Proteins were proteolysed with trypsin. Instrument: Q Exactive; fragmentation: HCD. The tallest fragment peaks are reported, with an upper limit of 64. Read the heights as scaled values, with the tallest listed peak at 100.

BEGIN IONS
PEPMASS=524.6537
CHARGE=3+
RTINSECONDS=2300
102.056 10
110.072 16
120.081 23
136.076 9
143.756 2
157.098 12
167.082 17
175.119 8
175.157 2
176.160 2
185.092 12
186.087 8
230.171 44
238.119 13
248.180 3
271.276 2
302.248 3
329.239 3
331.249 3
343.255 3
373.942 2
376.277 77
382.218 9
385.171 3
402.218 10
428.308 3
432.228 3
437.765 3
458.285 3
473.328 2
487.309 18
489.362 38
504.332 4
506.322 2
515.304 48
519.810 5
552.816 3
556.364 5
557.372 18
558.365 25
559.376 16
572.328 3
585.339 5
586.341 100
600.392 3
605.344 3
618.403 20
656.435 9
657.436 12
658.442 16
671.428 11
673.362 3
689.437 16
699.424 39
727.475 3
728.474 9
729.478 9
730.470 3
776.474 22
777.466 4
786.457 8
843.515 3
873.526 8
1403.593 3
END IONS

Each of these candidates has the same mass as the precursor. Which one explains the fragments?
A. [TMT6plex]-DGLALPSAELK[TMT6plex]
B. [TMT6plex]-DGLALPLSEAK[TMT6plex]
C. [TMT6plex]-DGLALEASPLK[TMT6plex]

Candidate A: [TMT6plex]-DGLALPSAELK[TMT6plex]. Looking at matched b and y ions, we get 10 for A, 7 for B and 7 for C.

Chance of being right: 99%
Fragment assignments: b4 = 586.341, y1 = 376.277, b3 = 515.304, cleaved tag = 230.171, b5 = 699.424, y2 = 489.362, y5 = 776.474, y3 = 618.403, a3 = 487.309, internal PS-18 = 167.082, y4 = 689.437, internal PS = 185.092, internal PS-28 = 157.098, y4-18 = 671.428, b2 = 402.218, E immonium = 102.056, y6 = 873.526, y3-18 = 600.392, internal PSAE = 385.171